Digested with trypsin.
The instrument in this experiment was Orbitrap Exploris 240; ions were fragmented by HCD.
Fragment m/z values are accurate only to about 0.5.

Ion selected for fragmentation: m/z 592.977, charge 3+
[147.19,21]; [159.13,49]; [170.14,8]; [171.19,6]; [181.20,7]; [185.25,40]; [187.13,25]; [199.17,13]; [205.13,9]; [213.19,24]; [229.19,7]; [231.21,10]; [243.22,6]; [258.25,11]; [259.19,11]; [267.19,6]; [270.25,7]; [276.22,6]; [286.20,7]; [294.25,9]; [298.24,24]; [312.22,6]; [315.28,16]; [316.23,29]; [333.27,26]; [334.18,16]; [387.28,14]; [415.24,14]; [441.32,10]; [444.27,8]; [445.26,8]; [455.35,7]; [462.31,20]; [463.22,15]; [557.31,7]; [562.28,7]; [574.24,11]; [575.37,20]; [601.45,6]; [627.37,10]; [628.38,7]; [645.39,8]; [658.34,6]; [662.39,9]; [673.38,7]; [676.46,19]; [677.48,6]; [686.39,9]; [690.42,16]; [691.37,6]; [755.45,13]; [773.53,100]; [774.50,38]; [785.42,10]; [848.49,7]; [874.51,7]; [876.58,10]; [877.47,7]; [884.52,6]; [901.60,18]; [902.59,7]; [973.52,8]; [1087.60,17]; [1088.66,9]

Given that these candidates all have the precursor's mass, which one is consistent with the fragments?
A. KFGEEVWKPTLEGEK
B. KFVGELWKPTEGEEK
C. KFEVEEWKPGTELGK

Candidate A. Match counts for b and y ions: 15 for A, 7 for B and 5 for C.

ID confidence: 99%
Assigned peaks:
147.19,y1
159.13,imm(W)
258.25,b2-H2O or y2-H2O
315.28,b3-H2O or y3-H2O
316.23,b3-NH3 or y3-NH3
333.27,y3 or b3
387.28,y7(2+)
444.27,b4-H2O or y4-H2O
462.31,y4 or b4
557.31,y5-H2O
574.24,b5-NH3
575.37,y5
662.39,a6
673.38,b6-NH3
676.46,y6
677.48,y6 isotope
690.42,b6
691.37,b6 isotope
755.45,y7-H2O
773.53,y7
774.50,y7 isotope
876.58,b7
877.47,b7 isotope
884.52,y8-NH3
901.60,y8
902.59,y8 isotope
1087.60,y9
1088.66,y9 isotope